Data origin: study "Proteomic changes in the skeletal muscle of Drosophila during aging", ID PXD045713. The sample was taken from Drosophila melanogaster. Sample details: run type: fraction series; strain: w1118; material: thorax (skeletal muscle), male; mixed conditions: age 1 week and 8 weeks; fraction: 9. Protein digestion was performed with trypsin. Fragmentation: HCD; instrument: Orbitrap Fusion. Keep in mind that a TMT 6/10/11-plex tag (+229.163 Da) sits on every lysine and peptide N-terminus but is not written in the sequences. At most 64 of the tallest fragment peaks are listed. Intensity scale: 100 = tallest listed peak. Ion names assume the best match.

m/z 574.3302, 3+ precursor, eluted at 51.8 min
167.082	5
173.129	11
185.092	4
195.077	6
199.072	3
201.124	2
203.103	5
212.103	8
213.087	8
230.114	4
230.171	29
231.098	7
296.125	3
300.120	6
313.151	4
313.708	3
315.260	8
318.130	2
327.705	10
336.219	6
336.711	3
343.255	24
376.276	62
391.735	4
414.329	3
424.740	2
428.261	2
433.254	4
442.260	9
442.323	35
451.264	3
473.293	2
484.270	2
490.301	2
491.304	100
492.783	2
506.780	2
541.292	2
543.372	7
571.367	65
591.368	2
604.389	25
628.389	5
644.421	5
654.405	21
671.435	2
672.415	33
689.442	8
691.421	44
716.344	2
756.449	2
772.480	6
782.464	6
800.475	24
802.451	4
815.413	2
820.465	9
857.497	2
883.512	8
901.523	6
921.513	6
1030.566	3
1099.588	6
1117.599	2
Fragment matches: y1 at 376.276, y2 at 491.304, y3 at 604.389, y4 at 691.421, y5 at 820.465, y6 at 921.513, b1 at 343.255, b2 at 442.323, b3 at 571.367, b4 at 672.415, b5 at 800.475, b6 at 901.523, b7 at 1030.566, b8 at 1117.599, y2-H2O at 473.293, y5-H2O at 802.451, b4-H2O at 654.405, b5-H2O at 782.464, b6-H2O at 883.512, b8-H2O at 1099.588, a1 at 315.260, a2 at 414.329, a3 at 543.372, a4 at 644.421, a5 at 772.480, internal SI-CO at 173.129, internal SI at 201.124, internal ET-CO at 203.103, internal TQ-H2O at 212.103, internal ET-H2O at 213.087, internal TQ at 230.114, internal ET at 231.098, internal TES-H2O at 300.120, internal TES at 318.130, intact tag at 230.171
Match: IVETQTESIDK
Match probability: 99%
Close rivals: none
PTMs: only the fixed ones; Chemical formula: C69[13C]8H131N15[15N]2O26; Calculated monoisotopic mass: 1719.9660 Da; Explained intensity: 85%; Bonds covered: 10 of 10; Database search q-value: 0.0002; Protein: Amino acid transporter (Eaat1, A0A6H2EJK0); Position in protein: 125-135; Taxon: Drosophila melanogaster; Observed mass: 1719.969 Da; Order not shown by the fragments: none